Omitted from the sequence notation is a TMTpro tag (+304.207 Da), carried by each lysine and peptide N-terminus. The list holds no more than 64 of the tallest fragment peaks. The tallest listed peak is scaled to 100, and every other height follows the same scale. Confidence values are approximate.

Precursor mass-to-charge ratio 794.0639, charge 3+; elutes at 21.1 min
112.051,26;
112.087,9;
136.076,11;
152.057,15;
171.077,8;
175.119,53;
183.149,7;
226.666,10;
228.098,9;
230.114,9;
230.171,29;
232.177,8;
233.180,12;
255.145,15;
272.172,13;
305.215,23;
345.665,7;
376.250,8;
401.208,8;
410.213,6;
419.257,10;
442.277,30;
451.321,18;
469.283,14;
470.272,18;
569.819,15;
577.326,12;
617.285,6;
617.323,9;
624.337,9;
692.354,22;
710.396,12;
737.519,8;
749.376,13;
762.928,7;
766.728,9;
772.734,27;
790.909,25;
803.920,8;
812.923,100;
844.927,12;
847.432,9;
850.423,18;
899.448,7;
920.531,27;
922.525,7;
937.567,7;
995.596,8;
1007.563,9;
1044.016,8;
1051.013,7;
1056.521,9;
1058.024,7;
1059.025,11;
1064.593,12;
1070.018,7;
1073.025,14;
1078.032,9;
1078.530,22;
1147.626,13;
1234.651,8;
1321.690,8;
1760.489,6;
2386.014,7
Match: NTGN[Deamidated]GTQSSM[Oxidation]GSPLTRPTPR 0.90
Modified residues: deamidation on N4 and oxidation on M10
Calculated mass: 2379.1773 Da
Mass error: -3.1 ppm
Measured neutral mass: 2379.170 Da
Fragment ions:
ion	m/z
y(1)	175.119
y(2)	272.172
y(4)	470.272
y(8)	937.567
y(8) 2+	469.283
y(16) 2+	844.927
b(1)	419.257
b(3)	577.326
b(4)	692.354
b(5)	749.376
b(6)	850.423
y(2)-NH3	255.145
y(6)-NH3	710.396
y(8)-NH3	920.531
y(9)-NH3	1007.563
y(10)-NH3	1064.593
y(16)-CH4SO 2+	812.923
precursor-CH4SO 3+	772.734
imm R-NH3	112.087
cleaved tag	305.215

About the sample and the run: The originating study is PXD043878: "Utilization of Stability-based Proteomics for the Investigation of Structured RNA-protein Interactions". The sample analysed here came from Homo sapiens. Conditions of this sample: strain: LNCaP; material: nuclear lysate. Cleavage enzyme: trypsin. Acquisition details: instrument Orbitrap Exploris 480, fragmentation HCD.